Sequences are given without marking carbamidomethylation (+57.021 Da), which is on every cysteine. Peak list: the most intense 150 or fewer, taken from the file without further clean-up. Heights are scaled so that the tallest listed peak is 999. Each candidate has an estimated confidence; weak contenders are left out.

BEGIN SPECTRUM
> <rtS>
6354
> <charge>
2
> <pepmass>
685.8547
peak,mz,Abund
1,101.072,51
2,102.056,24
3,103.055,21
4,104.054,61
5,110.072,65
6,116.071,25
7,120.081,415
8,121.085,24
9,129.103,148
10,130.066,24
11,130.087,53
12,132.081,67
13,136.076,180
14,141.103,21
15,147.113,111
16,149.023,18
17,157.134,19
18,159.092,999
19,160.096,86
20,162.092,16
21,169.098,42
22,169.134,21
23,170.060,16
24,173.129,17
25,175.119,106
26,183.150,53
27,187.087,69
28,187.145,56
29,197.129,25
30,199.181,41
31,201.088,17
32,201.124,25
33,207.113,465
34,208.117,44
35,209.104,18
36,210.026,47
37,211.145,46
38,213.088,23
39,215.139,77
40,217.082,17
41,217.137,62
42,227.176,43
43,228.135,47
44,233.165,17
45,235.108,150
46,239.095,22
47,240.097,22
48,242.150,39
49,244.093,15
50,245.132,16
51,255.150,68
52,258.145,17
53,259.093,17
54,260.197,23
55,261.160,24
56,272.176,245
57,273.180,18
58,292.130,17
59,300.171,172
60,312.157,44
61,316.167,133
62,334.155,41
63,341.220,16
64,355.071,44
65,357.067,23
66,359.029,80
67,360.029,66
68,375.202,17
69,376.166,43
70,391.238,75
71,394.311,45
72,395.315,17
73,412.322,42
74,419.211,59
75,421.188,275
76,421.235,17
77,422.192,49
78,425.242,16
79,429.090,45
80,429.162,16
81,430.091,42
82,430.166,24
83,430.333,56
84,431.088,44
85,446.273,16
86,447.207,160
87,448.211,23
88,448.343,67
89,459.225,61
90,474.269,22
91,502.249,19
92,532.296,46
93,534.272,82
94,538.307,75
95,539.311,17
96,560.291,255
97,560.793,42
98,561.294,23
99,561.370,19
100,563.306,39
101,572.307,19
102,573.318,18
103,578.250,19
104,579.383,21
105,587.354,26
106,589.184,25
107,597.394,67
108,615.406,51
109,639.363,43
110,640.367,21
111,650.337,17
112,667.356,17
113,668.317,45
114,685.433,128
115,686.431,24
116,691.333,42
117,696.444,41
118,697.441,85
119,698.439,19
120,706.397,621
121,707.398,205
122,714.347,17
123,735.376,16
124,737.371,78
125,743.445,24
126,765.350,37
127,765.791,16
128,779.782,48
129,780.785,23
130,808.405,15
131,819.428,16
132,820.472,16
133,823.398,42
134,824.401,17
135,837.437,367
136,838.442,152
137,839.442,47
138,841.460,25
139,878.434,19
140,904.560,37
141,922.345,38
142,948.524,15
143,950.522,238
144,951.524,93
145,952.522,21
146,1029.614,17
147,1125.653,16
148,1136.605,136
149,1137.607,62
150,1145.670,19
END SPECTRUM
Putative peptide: SFWLMPAFMLK
How sure: 99%
Share of listed intensity explained: 62%
Bonds covered: 8 of 10
Order taken from the database: S1-F2, P6-A7
Fragment assignments: [(104.054, "M immonium"), (120.081, "F immonium"), (121.085, "F immonium M+1"), (129.103, "y1-H2O"), (130.087, "y1-NH3"), (141.103, "internal PA-CO"), (147.113, "y1"), (159.092, "W immonium"), (160.096, "W immonium M+1"), (169.098, "internal PA"), (207.113, "a2"), (208.117, "a2 M+1"), (217.137, "internal LM-CO"), (235.108, "b2"), (245.132, "internal LM"), (260.197, "y2"), (272.176, "internal WL-CO"), (273.180, "internal WL-CO M+1"), (300.171, "internal WL"), (316.167, "internal PAF"), (334.155, "internal FW"), (391.238, "y3"), (421.188, "b3"), (422.192, "b3 M+1"), (447.207, "internal MPAF"), (448.211, "internal MPAF M+1"), (534.272, "b4"), (538.307, "y4"), (539.311, "y4 M+1"), (560.291, "y9-NH3++"), (560.793, "y9-NH3++ M+1"), (561.294, "y9-NH3++ M+2"), (706.397, "y6"), (707.398, "y6 M+1"), (837.437, "y7"), (838.442, "y7 M+1"), (839.442, "y7 M+2"), (950.522, "y8"), (951.524, "y8 M+1"), (952.522, "y8 M+2"), (1136.605, "y9"), (1137.607, "y9 M+1")]

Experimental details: Species of origin: Homo sapiens. Experimental condition: material: kidney tissue; method: LC-MS/MS, Q Exactive HF. Frag. method: HCD.